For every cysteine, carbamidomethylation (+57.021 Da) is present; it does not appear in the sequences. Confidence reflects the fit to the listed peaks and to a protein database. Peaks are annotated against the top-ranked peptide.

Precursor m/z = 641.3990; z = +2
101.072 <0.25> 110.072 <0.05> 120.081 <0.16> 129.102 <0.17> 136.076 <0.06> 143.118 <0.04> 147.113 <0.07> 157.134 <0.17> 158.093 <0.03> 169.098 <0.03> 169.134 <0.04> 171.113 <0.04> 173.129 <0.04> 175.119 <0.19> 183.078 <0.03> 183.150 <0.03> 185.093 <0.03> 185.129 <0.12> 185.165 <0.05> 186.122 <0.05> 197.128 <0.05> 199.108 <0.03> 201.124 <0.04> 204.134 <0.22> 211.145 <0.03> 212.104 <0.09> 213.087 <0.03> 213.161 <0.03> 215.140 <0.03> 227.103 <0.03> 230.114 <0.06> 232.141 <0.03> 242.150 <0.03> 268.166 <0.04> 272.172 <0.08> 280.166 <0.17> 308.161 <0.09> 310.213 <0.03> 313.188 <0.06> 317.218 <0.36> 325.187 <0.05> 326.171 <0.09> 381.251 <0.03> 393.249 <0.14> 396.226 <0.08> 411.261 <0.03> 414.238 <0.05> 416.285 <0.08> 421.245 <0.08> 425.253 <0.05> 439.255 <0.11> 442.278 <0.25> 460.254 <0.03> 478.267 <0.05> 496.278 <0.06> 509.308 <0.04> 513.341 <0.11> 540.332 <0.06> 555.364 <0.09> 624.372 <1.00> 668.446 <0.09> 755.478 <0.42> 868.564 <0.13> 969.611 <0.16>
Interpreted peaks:
y1 175.119
y4 442.278
y5 555.364
y6 668.446
y7 755.478
y8 868.564
y9 969.611
b2 185.129
b3 313.188
b4 414.238
y1-NH3 158.093
y4-NH3 425.253
y10-H2O++ 540.332
b4-H2O 396.226
b5-H2O 509.308
a2 157.134
int(PAV) 268.166
int(LPAV) 381.251
int(SLLP) 411.261
Imm-Q 101.072
Top candidate: ALQTLSLLPAVR (confident)
PTMs: none | Error: +1.4 ppm | Matched intensity: 37% | Bonds covered: 8 of 11 | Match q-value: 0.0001 | Protein match: Flagellar motor protein (MXAN_4440, Q1D412) | Position in protein: 1079-1090 | Neutral mass: 1280.783 Da | Residues whose order the peaks leave open: A1-L2, P9-V11

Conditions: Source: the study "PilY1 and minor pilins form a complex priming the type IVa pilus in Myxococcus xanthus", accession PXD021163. The sample was obtained from Myxococcus xanthus DK 1622. Sample details: strain: DK1622 derivative. The digestion used trypsin. Acquisition was done on Q Exactive.